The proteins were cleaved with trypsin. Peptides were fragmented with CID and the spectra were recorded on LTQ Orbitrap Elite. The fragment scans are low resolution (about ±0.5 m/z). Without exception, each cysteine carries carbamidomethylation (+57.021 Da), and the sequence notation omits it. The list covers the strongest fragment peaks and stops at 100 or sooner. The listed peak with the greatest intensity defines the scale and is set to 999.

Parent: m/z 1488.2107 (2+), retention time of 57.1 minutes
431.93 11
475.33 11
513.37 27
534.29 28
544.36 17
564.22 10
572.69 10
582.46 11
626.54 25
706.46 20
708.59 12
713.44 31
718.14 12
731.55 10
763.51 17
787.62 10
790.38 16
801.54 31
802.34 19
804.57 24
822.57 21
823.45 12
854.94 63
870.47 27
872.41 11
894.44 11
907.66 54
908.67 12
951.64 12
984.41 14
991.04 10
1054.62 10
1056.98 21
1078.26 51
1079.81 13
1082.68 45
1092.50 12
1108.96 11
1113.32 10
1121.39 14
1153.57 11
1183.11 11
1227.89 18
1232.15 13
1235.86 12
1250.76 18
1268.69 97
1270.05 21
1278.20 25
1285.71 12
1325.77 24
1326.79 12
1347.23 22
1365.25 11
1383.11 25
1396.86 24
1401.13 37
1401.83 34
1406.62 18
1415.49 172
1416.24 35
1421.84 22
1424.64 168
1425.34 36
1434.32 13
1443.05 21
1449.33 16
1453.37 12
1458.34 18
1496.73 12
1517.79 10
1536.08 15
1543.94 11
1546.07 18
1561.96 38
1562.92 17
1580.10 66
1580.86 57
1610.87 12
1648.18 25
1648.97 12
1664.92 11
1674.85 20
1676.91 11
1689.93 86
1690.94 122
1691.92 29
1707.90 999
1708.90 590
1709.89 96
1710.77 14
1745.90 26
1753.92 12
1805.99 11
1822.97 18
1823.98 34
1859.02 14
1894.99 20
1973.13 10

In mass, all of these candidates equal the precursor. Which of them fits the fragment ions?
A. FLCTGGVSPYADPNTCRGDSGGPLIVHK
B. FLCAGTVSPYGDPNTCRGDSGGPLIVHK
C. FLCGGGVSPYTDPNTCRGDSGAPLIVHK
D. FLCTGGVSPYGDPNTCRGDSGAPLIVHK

A, that is, FLCTGGVSPYADPNTCRGDSGGPLIVHK. Count of matched b and y ions: 20 for A, 16 for B, 3 for C and 7 for D.

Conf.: 0.99
Explained peaks: 706.46 y6 | 804.57 b8-H2O | 822.57 b8 | 823.45 b8 13C | 907.66 y9 | 908.67 y9 13C | 1082.68 b10 | 1268.69 b12 | 1278.20 y25^2 | 1415.49 b27^2 | 1580.86 b15 | 1689.93 y16-H2O | 1690.94 y16-NH3 | 1691.92 y16-NH3 13C | 1707.90 y16 | 1708.90 y16 13C